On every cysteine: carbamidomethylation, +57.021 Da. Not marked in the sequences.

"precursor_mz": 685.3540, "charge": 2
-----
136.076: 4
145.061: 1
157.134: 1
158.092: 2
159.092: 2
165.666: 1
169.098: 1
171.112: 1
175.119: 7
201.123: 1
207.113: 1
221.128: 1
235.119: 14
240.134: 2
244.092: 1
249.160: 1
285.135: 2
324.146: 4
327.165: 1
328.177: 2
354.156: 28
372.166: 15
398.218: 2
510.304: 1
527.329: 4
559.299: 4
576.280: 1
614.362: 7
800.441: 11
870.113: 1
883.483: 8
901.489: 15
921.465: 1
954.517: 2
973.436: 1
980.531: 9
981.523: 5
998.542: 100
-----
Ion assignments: 175.12: y1; 527.33: y5; 614.36: y6; 800.44: y7; 901.49: y8; 998.54: y9; 372.17: b3; 158.09: y1-NH3; 510.30: y5-NH3; 883.48: y8-H2O; 980.53: y9-H2O; 981.52: y9-NH3; 559.30: y10-H2O++; 354.16: b3-H2O; 207.11: a2; 169.10: PA internal; 235.12: HP internal; 240.13: PAA internal; 285.14: FH internal; 327.17: SPAA internal; 159.09: immonium W
ID: SFHPTWSPAAIR, almost certain, 99%
Modifications: none
Monoisotopic mass: 1368.6939 Da
Matched intensity: 89%
Precursor neutral mass: 1368.693 Da
Stretches of unproven order: S1-H3, P8-I11

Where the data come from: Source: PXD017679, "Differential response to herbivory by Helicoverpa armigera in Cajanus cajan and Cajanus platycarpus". Sampled organism(s): Cajanus cajan. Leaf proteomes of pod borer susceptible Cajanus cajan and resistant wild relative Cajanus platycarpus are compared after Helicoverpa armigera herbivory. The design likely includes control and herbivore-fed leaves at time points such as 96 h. The sample: material: leaf. Peptides were generated by digestion with trypsin. Measured on Q Exactive HF.